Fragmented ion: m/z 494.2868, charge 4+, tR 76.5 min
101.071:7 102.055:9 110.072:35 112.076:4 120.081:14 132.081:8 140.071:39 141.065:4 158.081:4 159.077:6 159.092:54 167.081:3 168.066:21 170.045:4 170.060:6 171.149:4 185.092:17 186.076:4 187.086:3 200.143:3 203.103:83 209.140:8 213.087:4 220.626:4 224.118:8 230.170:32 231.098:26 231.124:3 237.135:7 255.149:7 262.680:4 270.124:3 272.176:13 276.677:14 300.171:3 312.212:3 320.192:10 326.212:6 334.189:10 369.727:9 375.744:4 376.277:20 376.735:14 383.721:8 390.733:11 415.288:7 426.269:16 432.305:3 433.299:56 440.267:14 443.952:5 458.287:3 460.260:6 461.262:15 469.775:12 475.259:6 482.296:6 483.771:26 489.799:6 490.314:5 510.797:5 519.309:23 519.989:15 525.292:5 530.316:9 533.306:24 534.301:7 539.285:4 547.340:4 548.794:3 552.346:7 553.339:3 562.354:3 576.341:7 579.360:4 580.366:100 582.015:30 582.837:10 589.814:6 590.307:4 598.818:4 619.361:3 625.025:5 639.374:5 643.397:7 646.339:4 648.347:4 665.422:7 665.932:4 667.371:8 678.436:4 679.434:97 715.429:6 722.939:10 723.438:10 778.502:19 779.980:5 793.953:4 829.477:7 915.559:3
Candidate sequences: {"TEWLDGK(tmt)HVVFGK(tmt)": "secure"}
Formula: C87[13C]8H146N20[15N]2O23; Calculated mass: 1973.1140 Da; Precursor mass error: +2.1 ppm; Matched intensity: 59%; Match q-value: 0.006; Protein's organism: Mus musculus; Measured neutral mass: 1973.118 Da
Annotated peaks: imm(E) (102.055); imm(H) (110.072); imm(F) (120.081); imm(W) (159.092); a2 (203.103); int(HV-28) (209.140); b2-18 (213.087); intact tag (230.170); b2 (231.098); int(HV) (237.135); int(WL-28) (272.176); int(WL) (300.171); y1 (376.277); y2-18 (415.288); y2 (433.299); y8^3 (443.952); y6^2 (458.287); y9^3 (482.296); y10^3 (519.989); int(DGK(tmt)) (530.316); int(GK(tmt)H) (552.346); y3-18 (562.354); y3 (580.366); y11^3 (582.015); b8-18^2 (589.814); b8-17^2 (590.307); b8^2 (598.818); y12^3 (625.025); int(LDGK(tmt)) (643.397); b9^2 (648.347); y8^2 (665.422); int(DGK(tmt)H) (667.371); y4 (679.434); y9^2 (722.939); y9^2 iso1 (723.438); y5 (778.502); y6 (915.559)

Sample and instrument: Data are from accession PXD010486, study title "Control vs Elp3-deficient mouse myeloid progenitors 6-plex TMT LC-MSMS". Sample species: Mus musculus. Sample conditions: material: bone marrow myeloid progenitor cells (Lineage- Sca1- Kit+); genotypes mixed: control (Elp3 floxed) and Elp3-deficient (Elp3 floxed vav-iCre), 3 each. Digested with trypsin. What were the spectra measured on? Q Exactive.